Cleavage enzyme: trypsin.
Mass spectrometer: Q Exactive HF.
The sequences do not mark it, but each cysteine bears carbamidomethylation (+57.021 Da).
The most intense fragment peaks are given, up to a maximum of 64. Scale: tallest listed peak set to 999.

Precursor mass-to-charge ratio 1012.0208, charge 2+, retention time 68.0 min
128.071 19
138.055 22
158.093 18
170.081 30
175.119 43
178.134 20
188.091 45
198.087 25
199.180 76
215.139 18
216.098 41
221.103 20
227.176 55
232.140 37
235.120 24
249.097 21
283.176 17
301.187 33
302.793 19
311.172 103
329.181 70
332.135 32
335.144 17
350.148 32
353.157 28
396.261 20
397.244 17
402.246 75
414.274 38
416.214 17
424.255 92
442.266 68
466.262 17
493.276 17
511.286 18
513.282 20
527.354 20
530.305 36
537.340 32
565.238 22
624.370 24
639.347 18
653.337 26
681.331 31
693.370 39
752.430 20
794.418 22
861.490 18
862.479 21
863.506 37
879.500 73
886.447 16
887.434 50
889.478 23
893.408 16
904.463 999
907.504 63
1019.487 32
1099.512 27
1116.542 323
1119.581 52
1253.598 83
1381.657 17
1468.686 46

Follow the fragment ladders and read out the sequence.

The neutral mass calculated from the precursor m/z 1012.0208 and charge 2+ is 2022.027 Da.

y ladder, read from the C-terminal end, beginning with water plus a proton (19.018):
y1 175.119: +156.101 = R
y2 232.140: +57.021 = G
y4 402.246: +170.106 = a gap consistent with A + V, or G + L/I
y5 530.305: +128.059 = Q
y6 693.370: +163.065 = Y
y8 904.463: +211.093 = a gap consistent with N + P
y9 1019.487: +115.024 = D
y10 1116.542: +97.055 = P
y11 1253.598: +137.056 = H
y12 1381.657: +128.059 = Q
y13 1468.686: +87.029 = S
End of the y ladder to MH+: 554.35 = a stretch that the mass alone does not identify

b series, read from the N-terminus, starting from a proton (1.007):
b2 227.176: +226.169 = tentatively L/I + L/I
b? 442.266: +215.090 = a gap consistent with N + T, or Q + S
b? 907.504: +465.238 = a stretch that the mass alone does not identify
b? 1119.581: +212.077 = a gap consistent with D + P

From b 442.266, y 1468.686 and the neutral mass: 113.09 = L/I

These steps get as far as [226.169 Da][215.090 Da]LSQHPD[211.093 Da]YQ[170.106 Da]GR, leaving the gaps open. I and L are not distinguished.

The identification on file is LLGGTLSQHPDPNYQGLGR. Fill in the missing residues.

226.169 Da is LL, whose residues add up to 226.168.
215.090 Da is GGT, whose residues add up to 215.091.
211.093 Da is PN, whose residues add up to 211.096.
170.106 Da is GL, whose residues add up to 170.106.
Calculated mass 2022.028 Da; observed 2022.027 Da.

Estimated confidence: 99%
Matched peaks: y1-NH3 158.09; y1 175.12; SQ-H2O internal 198.09; a2 199.18; TL internal 215.14; SQ internal 216.10; b2 227.18; y2 232.14; HP internal 235.12; LSQ-H2O internal 311.17; LSQ internal 329.18; SQH-H2O internal 335.14; HPD internal 350.15; SQH internal 353.16; y4 402.25; a5 414.27; b5-H2O 424.26; b5 442.27; y5-NH3 513.28; y5 530.31; b6-H2O 537.34; b7-H2O 624.37; y6 693.37; b8-H2O 752.43; a9 879.50; y8-NH3 887.43; b9-H2O 889.48; y8 904.46; b9 907.50; y9 1019.49; y10-NH3 1099.51; y10 1116.54; b11 1119.58; y11 1253.60; y12 1381.66; y13 1468.69